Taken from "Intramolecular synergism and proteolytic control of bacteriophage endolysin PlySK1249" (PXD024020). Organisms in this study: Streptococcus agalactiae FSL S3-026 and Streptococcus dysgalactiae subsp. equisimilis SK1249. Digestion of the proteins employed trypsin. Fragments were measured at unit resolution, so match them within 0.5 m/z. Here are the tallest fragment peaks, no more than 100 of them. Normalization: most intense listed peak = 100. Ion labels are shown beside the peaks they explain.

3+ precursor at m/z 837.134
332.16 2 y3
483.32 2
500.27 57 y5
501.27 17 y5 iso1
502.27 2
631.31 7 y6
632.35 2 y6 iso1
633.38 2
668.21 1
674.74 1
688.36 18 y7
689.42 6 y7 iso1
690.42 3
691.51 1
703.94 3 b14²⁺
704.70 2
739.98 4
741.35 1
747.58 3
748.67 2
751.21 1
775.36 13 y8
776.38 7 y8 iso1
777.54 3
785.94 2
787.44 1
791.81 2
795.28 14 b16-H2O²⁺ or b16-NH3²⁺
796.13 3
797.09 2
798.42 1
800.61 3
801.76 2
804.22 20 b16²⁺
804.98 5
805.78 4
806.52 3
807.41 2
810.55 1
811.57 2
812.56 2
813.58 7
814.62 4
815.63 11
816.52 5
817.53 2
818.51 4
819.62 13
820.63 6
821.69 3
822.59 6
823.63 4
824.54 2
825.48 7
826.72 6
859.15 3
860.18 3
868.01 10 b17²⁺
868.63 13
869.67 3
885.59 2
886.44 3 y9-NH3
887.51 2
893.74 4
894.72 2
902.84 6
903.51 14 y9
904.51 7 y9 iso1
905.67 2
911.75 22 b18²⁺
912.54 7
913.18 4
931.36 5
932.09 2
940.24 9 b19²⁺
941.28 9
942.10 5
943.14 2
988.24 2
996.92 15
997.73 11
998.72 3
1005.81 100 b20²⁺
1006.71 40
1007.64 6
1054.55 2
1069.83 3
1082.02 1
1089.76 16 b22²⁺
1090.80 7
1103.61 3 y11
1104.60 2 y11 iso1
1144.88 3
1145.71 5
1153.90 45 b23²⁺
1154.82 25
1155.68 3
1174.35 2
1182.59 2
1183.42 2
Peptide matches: {"LKIPSNVTNGIVVASIQSGMPAQGK": "99%"}
Modifications: none | Elemental formula: C109H189N31O34S | Share of listed intensity explained: 53% | Backbone bonds with an ion: 8 of 24 | Neutral mass: 2508.380 Da